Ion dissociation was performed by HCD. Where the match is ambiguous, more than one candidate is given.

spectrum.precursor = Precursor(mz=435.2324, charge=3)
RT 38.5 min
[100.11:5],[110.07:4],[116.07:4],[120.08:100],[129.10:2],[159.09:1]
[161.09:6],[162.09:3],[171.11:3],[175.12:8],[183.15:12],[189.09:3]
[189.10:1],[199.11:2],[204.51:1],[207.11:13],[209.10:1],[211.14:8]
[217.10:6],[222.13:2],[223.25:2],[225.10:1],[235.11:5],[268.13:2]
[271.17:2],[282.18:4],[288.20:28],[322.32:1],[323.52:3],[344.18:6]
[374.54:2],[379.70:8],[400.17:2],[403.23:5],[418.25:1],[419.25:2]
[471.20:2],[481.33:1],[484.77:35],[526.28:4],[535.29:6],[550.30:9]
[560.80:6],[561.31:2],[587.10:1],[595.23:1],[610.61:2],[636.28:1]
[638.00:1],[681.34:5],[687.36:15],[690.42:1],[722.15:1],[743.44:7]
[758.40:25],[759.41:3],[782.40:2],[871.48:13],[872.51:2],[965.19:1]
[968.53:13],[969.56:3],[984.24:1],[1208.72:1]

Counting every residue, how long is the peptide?
Length: 11 residues.

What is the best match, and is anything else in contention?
{"FSTPLAHFDLR": "99%"}

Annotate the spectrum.
imm(H) = 110.07; imm(F) = 120.08; int. ST-28 = 161.09; int. TP-28 = 171.11; y1 = 175.12; int. PL-28 = 183.15; int. ST = 189.09; int. TP = 199.11; a2 = 207.11; int. AH = 209.10; int. PL = 211.14; b2-18 = 217.10; b2 = 235.11; y2-17 = 271.17; int. PLA = 282.18; y2 = 288.20; y8^3+ = 323.52; y5^2+ = 344.18; y6^2+ = 379.70; y3 = 403.23; int. AHFD = 471.20; y8^2+ = 484.77; y9^2+ = 535.29; y4 = 550.30; int. PLAHFD = 681.34; y5 = 687.36; y6 = 758.40; y7 = 871.48; y8 = 968.53